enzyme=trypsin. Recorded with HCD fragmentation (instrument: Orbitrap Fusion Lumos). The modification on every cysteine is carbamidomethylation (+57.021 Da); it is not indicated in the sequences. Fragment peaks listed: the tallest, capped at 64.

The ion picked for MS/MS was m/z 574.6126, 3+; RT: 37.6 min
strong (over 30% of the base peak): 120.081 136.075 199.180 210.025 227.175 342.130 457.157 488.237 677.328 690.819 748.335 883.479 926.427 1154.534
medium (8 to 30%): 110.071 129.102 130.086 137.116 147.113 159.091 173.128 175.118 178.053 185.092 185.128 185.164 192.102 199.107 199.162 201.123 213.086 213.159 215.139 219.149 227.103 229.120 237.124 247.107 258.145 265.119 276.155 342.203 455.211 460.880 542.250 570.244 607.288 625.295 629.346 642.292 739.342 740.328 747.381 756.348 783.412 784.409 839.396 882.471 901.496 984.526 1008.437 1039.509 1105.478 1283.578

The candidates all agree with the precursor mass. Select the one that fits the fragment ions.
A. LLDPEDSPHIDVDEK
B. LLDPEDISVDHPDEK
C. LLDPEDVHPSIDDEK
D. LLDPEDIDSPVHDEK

B fits best.

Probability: 99%
Assignments: H immonium 110.071, y1-H2O 129.102, y1-NH3 130.086, y1 147.113, internal IS-CO 173.128, internal DP-CO 185.092, internal PE-CO 199.107, a2 199.180, internal IS 201.123, internal DP 213.086, internal PE 227.103, b2 227.175, internal LD 229.120, y2-H2O 258.145, y2 276.155, internal DPE 342.130, b3 342.203, internal LDPE 455.211, internal DPED 457.157, y12+++ 460.880, y4 488.237, internal PEDIS 542.250, y5-H2O 607.288, y5 625.295, y11++ 642.292, y12++ 690.819, y6 740.328, y13++ 748.335, y7 839.396, y8 926.427, y9 1039.509, y10 1154.534, y11 1283.578